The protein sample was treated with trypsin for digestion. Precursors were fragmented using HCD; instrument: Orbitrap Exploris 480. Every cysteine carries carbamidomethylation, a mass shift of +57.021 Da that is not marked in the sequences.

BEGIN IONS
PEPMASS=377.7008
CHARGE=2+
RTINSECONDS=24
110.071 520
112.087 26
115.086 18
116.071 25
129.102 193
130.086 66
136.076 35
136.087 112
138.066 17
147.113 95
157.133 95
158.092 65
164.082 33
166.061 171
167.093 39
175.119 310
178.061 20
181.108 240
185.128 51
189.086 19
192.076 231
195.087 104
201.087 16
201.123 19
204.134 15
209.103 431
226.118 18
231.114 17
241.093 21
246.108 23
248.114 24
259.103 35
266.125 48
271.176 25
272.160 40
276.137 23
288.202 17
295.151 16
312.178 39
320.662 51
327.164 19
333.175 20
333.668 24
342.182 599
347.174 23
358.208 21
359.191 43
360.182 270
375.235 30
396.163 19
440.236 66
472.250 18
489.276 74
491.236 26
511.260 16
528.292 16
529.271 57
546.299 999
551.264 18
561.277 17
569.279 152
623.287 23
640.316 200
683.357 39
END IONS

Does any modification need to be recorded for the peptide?
No modifications to list.

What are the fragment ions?
110.071 = Imm-H | 112.087 = Imm-R-NH3 | 158.092 = y1-NH3 | 167.093 = int HG-CO | 175.119 = y1 | 181.108 = a2 | 195.087 = int HG | 201.123 = int SL | 209.103 = b2 | 241.093 = int GNS-H2O | 248.114 = b3-H2O | 259.103 = int GNS | 266.125 = b3 | 271.176 = y2-NH3 | 288.202 = y2 | 333.175 = y6-H2O++ | 333.668 = y6-NH3++ | 342.182 = y6++ | 358.208 = y3-NH3 | 375.235 = y3 | 396.163 = int HGNS | 472.250 = y4-NH3 | 489.276 = y4 | 528.292 = y5-H2O | 529.271 = y5-NH3 | 546.299 = y5 | 683.357 = y6

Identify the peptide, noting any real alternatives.
AHGNSLR
Match probability: 99%

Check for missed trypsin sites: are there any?
Zero.

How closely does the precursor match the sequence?
The computed m/z is 377.7014; the error is therefore -1.5 ppm.

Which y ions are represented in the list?
y1, y2, y3, y4, y5 and y6.